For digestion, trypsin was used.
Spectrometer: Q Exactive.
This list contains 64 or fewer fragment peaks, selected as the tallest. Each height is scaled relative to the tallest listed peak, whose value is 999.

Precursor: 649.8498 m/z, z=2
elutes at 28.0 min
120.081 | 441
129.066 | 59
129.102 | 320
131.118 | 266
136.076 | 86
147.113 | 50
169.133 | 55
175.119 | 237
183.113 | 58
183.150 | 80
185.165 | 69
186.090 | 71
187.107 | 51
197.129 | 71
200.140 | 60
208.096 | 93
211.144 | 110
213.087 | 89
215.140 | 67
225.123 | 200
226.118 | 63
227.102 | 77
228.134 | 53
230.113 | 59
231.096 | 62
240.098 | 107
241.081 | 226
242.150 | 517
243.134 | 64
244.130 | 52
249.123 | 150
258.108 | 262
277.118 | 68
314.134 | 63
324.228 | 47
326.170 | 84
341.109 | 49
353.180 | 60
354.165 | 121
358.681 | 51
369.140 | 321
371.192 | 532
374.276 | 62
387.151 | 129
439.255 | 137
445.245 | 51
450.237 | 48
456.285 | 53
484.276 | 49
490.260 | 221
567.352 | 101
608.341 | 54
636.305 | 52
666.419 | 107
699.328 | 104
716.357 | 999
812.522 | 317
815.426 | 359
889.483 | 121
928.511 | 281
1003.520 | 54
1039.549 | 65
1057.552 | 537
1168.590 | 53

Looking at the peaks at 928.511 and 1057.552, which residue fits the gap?
The residue mass of glutamate (E) is 129.043, which matches the gap of 129.041.

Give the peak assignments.
169.133 → int(VP-CO)
175.119 → y1
187.107 → int(SV)
197.129 → int(VP)
215.140 → int(EI-CO)
225.123 → b2-NH3
227.102 → int(PE)
230.113 → int(QE-CO)
240.098 → int(QE-H2O)
242.150 → b2
243.134 → int(EI)
258.108 → int(QE)
314.134 → int(PES)
326.170 → int(VPE)
353.180 → b3-H2O
354.165 → b3-NH3
358.681 → y6²⁺
371.192 → b3
439.255 → int(EIVP)
456.285 → a4
484.276 → b4
490.260 → y4
699.328 → y6-NH3
716.357 → y6
815.426 → y7
928.511 → y8
1039.549 → y9-H2O
1057.552 → y9
1168.590 → y10-NH3

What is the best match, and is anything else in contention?
IQEIVPESVER 99%